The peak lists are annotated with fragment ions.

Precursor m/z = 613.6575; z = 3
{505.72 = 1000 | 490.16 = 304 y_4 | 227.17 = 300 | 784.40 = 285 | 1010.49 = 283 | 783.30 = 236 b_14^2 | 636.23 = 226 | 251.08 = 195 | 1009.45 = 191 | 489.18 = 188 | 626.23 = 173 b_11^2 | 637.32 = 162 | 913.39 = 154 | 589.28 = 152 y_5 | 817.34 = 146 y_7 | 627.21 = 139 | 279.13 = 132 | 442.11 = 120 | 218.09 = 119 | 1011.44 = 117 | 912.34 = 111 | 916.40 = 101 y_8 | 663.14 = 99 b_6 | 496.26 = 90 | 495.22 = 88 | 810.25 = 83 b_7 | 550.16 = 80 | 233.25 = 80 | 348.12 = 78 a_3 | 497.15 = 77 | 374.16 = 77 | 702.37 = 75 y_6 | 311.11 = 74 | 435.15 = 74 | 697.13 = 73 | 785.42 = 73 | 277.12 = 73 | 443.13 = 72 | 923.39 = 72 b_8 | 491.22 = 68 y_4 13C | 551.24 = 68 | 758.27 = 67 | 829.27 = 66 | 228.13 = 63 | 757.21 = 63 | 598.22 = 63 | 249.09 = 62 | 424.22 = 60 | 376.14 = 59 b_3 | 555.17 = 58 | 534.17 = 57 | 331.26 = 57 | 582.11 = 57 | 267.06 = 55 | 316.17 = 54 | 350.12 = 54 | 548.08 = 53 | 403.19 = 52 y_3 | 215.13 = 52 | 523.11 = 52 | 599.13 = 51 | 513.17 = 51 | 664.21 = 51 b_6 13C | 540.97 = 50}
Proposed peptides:
1) FLDATDFIVDLVSQQK (confidence 0.99)
PTMs: none; Precursor error: +2.4 ppm; Share of listed intensity explained: 23%; Bonds covered: 10 of 15; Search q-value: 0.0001; Species: Bacillus subtilis; Observed mass: 1837.951 Da; Residues whose order the peaks leave open: F1-D3, A4-D6, Q15-K16

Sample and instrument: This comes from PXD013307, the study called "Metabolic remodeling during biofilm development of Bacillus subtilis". This sample is of Bacillus subtilis subsp. subtilis NCIB 3610 = ATCC 6051 = DSM 10 origin. Sample conditions: strain: NCIB 3610; material: pellicle biofilm cells; time: 28 h. The peptides come from proteins digested with trypsin. Fragmentation technique: HCD. The fragment scans are low resolution (about ±0.5 m/z).